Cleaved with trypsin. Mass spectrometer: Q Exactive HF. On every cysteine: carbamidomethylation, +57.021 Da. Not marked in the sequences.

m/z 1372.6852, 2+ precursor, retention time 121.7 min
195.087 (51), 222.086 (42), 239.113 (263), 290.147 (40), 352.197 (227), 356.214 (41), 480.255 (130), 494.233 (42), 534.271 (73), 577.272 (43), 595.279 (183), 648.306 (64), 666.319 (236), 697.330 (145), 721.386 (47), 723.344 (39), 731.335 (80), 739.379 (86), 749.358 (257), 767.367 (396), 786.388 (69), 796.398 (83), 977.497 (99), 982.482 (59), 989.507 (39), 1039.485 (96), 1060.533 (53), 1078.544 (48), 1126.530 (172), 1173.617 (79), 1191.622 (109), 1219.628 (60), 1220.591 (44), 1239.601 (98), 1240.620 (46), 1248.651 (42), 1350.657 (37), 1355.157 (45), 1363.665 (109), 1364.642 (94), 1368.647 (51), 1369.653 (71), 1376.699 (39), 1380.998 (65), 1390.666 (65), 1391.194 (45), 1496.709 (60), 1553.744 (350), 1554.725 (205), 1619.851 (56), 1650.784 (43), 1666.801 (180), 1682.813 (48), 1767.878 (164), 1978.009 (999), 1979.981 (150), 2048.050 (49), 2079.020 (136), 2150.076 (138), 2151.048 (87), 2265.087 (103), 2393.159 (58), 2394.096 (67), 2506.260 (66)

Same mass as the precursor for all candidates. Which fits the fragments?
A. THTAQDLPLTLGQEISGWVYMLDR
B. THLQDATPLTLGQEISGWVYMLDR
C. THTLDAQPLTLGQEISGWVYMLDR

Answer: B

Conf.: 0.99
Peaks accounted for: 290.147 (y2), 534.271 (y4), 697.330 (y5), 796.398 (y6), 982.482 (y7), 1039.485 (y8), 1126.530 (y9), 1239.601 (y10), 1368.647 (y11), 1496.709 (y12), 1553.744 (y13), 1666.801 (y14), 1767.878 (y15), 1978.009 (y17), 989.507 (y17++), 2079.020 (y18), 2150.076 (y19), 2265.087 (y20), 2393.159 (y21), 2506.260 (y22), 239.113 (b2), 352.197 (b3), 480.255 (b4), 595.279 (b5), 666.319 (b6), 767.367 (b7), 977.497 (b9), 1078.544 (b10), 1191.622 (b11), 1248.651 (b12), 1376.699 (b13), 2048.050 (b19), 1350.657 (y11-H2O), 577.272 (b5-H2O), 648.306 (b6-H2O), 749.358 (b7-H2O), 1060.533 (b10-H2O), 1173.617 (b11-H2O), 1219.628 (b22-NH3++), 1363.665 (parent-H2O++), 494.233 (internal HLQD), 1369.653 (y11 13C)